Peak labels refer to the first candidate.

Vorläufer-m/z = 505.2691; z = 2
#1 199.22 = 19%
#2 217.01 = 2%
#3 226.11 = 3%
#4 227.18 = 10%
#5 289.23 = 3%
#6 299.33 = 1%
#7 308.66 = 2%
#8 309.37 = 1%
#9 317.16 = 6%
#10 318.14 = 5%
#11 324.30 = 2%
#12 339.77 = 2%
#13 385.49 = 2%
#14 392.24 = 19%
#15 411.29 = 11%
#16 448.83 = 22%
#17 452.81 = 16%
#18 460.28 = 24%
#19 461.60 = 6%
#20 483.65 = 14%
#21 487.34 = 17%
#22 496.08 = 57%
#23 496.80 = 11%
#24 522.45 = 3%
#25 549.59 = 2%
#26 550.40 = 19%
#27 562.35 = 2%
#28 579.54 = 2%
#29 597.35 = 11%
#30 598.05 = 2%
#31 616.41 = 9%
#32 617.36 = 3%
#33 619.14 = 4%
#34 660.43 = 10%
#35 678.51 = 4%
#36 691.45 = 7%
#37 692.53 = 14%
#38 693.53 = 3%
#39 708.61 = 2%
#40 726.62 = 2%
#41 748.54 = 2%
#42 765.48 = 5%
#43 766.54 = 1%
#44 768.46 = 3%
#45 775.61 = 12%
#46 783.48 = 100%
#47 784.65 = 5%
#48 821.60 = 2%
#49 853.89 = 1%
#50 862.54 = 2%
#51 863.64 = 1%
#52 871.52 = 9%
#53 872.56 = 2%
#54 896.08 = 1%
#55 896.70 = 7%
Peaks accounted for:
460.28  y4
597.35  y5 +H
783.48  y7 +GE
392.24  y7(2+)
896.70  y8 +I
448.83  y8(2+)
227.18  b2 +II
550.40  b5 +GEH
775.61  b7 +PK
452.81  b8(2+) +E
579.54  y5-H2O
765.48  y7-H2O
199.22  a2
522.45  a5
496.08  precursor-H2O(2+)
766.54  y7-H2O isotope
784.65  y7 isotope
Likeliest peptide: IIGEHPKES
Estimated confidence: firm
Formula: C44H72N12O15; Precursor error: -0.4 ppm; Matched intensity: 66%; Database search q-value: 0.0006; From protein: UDP-N-acetylenolpyruvoylglucosamine reductase (murB, A6QF47); Protein positions: 299-307; Taxon: Staphylococcus aureus; Observed mass: 1008.524 Da; Residues the ladder does not order: G3-E4, P6-K7

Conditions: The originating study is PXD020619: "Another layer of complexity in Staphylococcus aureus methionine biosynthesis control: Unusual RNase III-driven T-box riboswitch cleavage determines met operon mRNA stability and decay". This sample is of Staphylococcus aureus subsp. aureus str. Newman origin. Conditions of this sample: strain: Newman; material: cells; medium: chemically defined medium without methionine; treatment: methionine addition after methionine deprivation; dose: 10 mM methionine. Digestion enzyme: trypsin. The fragment scans are low resolution (about ±0.5 m/z).